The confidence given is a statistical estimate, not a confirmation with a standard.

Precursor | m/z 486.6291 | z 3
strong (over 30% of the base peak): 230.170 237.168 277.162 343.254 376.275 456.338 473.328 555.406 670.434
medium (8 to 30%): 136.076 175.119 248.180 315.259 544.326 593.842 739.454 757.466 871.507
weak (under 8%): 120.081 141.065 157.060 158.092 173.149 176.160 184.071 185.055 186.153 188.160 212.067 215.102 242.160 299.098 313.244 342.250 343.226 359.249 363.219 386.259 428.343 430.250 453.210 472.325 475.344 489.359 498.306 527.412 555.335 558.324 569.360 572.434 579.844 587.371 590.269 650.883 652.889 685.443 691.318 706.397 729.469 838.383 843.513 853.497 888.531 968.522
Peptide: [TMT6plex]-LLVDSNNPK[TMT6plex]
Conf.: high
Modified residues: a TMT 6/10/11-plex tag on the N-terminus and a TMT 6/10/11-plex tag on K9
Monoisotopic mass: 1456.8655 Da
Matched intensity: 65%
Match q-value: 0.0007
Source protein: DNA-directed RNA polymerase II subunit RPB1 (POLR2A, P24928)
Taxon: Homo sapiens
Order not shown by the fragments: none
Annotated peaks:
215.102 int VD
230.170 whole tag
237.168 y2²⁺
315.259 a1
343.254 b1
359.249 y1-NH3
376.275 y1
428.343 a2
456.338 b2
473.328 y2
527.412 a3
555.406 b3
569.360 y3-H2O
587.371 y3
670.434 b4
729.469 a5
739.454 b5-H2O
757.466 b5
843.513 a6
853.497 b6-H2O
871.507 b6
968.522 b7-NH3

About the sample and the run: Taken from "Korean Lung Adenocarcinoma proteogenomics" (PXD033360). organism=Homo sapiens. The sample: material: lung tissue; clinical group: never-smoker lung adenocarcinoma without EGFR or ALK alteration; extract: tryptic peptides, high-pH reversed-phase fraction, global proteome; fraction: 13. Protease for the digest: trypsin. The spectra come from Q Exactive, and fragmentation was by HCD.